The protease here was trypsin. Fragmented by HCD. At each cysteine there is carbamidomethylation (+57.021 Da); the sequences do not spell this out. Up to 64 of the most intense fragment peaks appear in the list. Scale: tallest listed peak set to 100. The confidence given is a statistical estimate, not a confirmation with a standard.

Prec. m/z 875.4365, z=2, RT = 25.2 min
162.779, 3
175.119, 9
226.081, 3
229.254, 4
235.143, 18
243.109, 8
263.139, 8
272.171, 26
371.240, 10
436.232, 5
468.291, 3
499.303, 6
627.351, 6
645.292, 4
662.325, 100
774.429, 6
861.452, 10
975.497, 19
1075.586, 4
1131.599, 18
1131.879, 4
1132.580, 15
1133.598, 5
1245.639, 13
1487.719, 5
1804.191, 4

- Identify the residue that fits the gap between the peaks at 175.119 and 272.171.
  The interval measures 97.052 and matches proline (P), residue mass 97.053.

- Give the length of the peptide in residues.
  15 residues.

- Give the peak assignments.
  y1 175.119; y2 272.171; y3 371.240; y4 499.303; y5 627.351; y6 774.429; y7 861.452; y8 975.497; y10 1131.599; y11 1245.639; y13 1487.719; b2 263.139; a2 235.143; internal-NQ 243.109

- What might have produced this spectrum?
  1. YVNQNGVNSFQQVPR, secure, 99%

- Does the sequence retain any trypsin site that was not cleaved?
  The peptide contains none.

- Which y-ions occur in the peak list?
  y1, y2, y3, y4, y5, y6, y7, y8, y10, y11 and y13.

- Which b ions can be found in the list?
  b2.

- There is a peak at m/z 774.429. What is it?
  At m/z 774.429: y6, corresponding to the last 6 residues (FQQVPR), charge 1+.